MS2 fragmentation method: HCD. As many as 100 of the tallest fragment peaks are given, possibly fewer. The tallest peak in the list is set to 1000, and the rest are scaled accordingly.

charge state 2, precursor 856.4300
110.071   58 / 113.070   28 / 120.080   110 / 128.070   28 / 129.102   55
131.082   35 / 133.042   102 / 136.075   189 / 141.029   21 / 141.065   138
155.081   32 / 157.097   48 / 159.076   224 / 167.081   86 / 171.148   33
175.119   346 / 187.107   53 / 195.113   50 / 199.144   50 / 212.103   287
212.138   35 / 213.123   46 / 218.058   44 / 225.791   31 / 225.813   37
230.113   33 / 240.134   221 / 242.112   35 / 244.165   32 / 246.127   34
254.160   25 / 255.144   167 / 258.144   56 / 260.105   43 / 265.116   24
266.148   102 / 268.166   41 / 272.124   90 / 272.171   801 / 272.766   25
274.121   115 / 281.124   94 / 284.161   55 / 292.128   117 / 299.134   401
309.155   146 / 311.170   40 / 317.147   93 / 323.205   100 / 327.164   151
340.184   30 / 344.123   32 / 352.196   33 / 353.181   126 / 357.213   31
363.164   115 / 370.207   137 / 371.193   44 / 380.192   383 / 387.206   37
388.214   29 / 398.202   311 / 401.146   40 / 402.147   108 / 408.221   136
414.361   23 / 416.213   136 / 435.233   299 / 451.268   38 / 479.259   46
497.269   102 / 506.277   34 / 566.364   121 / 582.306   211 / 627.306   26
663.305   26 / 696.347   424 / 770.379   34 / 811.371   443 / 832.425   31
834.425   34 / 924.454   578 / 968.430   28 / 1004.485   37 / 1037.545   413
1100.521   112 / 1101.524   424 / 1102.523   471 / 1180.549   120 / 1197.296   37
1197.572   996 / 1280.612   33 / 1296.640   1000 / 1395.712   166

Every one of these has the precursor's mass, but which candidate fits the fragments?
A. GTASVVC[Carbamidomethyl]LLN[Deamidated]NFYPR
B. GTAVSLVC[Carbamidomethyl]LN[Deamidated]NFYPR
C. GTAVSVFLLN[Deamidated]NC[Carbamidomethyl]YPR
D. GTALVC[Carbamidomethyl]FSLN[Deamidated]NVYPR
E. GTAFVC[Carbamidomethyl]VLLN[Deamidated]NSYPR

The answer is GTASVVC[Carbamidomethyl]LLN[Deamidated]NFYPR, option A. The b and y ions that match come to 15 for A, 11 for B, 8 for C, 5 for D and 5 for E.

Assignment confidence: very strong, 98%
Fragment matches:
  175.119 y1
  272.171 y2
  435.233 y3
  582.306 y4
  696.347 y5
  811.371 y6
  924.454 y7
  1037.545 y8
  1197.572 y9
  1296.640 y10
  1395.712 y11
  159.076 b2
  230.113 b3
  317.147 b4
  416.213 b5
  254.160 y2-18
  255.144 y2-17
  1180.549 y9-17
  141.065 b2-18
  212.103 b3-18
  299.134 b4-18
  398.202 b5-18
  497.269 b6-18
  770.379 b8-18
  131.082 a2
  171.148 int VV-28
  187.107 int SV
  199.144 int VV
  240.134 int ASV-18
  246.127 int C[Carbamidomethyl]L-28
  258.144 int ASV
  260.105 int VC[Carbamidomethyl]
  274.121 int C[Carbamidomethyl]L
  357.213 int ASVV
  387.206 int C[Carbamidomethyl]LL
  120.080 Imm-F
  133.042 Imm-C(cam)
  136.075 Imm-Y